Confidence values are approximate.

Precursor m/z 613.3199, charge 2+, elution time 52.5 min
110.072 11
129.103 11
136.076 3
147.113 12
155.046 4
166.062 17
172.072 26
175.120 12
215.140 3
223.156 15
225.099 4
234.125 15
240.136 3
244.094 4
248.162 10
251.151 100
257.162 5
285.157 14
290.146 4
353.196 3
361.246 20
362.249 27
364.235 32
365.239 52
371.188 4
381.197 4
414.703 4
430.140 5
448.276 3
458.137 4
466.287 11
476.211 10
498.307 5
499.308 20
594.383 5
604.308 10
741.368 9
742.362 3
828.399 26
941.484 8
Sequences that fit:
#1 GNLISHKGEDR (99%)
Elemental formula: C50H84N18O18 | Calculated mass: 1224.6211 Da | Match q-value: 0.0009 | Neutral mass: 1224.625 Da | Residues the ladder does not order: G1-N2, G8-E9
Fragment annotation:
110.072 11 immonium H
129.103 11 ?
136.076 3 ?
147.113 12 ?
155.046 4 b(2)-NH3
166.062 17 ?
172.072 26 b(2)
175.120 12 y(1)
215.140 3 ?
223.156 15 ?
225.099 4 ?
234.125 15 ?
240.136 3 ?
244.094 4 ?
248.162 10 ?
251.151 100 ?
257.162 5 a(3)
285.157 14 b(3)
290.146 4 y(2)
353.196 3 SHK internal
361.246 20 ?
362.249 27 ?
364.235 32 ?
365.239 52 ?
371.188 4 y(6)^2+
381.197 4 ?
414.703 4 y(7)^2+
430.140 5 ?
448.276 3 ?
458.137 4 ?
466.287 11 ?
476.211 10 y(4)
498.307 5 ?
499.308 20 ?
594.383 5 ?
604.308 10 y(5)
741.368 9 y(6)
742.362 3 ?
828.399 26 y(7)
941.484 8 y(8)

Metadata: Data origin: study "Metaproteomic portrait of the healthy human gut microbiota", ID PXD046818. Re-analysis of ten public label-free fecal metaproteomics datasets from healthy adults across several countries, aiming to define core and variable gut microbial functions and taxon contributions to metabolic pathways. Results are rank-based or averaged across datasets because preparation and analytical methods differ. The sample: organism: human gut metagenome; material: feces; clinical group: healthy. Protein cleavage by trypsin. Mass spectrometer orbitrap, fragmentation HCD.